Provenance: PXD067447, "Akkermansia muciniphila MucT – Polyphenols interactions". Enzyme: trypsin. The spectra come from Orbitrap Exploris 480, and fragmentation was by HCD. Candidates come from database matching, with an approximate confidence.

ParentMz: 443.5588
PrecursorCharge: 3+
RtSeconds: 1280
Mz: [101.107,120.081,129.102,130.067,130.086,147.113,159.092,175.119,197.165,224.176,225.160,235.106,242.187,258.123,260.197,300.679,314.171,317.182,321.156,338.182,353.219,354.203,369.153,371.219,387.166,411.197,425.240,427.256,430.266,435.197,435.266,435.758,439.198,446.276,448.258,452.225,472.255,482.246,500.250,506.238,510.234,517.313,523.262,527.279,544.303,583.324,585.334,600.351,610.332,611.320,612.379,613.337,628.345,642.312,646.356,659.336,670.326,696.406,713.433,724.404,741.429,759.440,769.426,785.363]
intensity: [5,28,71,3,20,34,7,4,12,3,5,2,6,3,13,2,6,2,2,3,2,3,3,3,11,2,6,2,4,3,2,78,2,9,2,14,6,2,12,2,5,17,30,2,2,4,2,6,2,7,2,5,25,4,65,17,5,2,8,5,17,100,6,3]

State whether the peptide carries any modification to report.
Nope.

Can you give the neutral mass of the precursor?
A neutral mass of 1327.655 Da follows from (m/z − 1.00728) × 3.

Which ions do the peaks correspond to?
y1 +R 175.119
y2 +Y 338.182
y3 +N 452.225
y4 +A 523.262
y5 +F 670.326
y6 +D 785.363
b3 +KTS 317.182
b4 +L 430.266
b5 +N 544.303
b6 +D 659.336
y2-NH3 321.156
y3-NH3 435.197
y4-NH3 506.238
b5-NH3 527.279
b6-NH3 642.312
a1 101.107
immonium F 120.081

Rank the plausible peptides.
KTSLNDFANYR - 99%
Probable co-eluting peptide: KLEAWLK, charge 2, m/z 444.27; its peaks: y1 147.113, b2 242.187, y2 260.197, y3 446.276, y4 517.313, b5 628.345, y5 646.356, b6 741.429, y6 759.440